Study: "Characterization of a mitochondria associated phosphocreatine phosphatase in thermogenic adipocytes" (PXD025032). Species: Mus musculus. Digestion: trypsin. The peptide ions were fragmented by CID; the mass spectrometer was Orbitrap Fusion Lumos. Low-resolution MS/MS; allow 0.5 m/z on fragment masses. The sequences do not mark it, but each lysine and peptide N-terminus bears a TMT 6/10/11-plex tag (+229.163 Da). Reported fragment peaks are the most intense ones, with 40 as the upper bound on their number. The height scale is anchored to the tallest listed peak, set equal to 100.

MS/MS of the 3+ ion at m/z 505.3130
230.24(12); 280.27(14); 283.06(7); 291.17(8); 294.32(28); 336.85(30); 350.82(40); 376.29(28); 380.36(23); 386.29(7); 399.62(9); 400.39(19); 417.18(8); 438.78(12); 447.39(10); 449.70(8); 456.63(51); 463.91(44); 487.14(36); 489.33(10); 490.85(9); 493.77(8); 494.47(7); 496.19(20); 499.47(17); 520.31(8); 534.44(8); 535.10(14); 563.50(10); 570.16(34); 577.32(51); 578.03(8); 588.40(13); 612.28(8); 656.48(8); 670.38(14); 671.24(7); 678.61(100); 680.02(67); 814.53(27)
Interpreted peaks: 588.40 -> y4; 814.53 -> y6; 294.32 -> b1++; 350.82 -> b2++; 463.91 -> b4++; 520.31 -> b5++; 577.32 -> b6++; 670.38 -> b7++; 499.47 -> prec-H2O+++
Sequence: KLPELNWR (99%)
PTMs: only the fixed ones | Chemical formula: C65[13C]8H118N16[15N]2O16 | Calculated monoisotopic mass: 1512.9182 Da | Cleavages seen: 6 of 7 | Protein match: Glycerol-3-phosphate acyltransferase 1, mitochondrial (Gpam, Q61586) | Residues: 679-686 | Precursor neutral mass: 1512.917 Da | Order taken from the database: P3-E4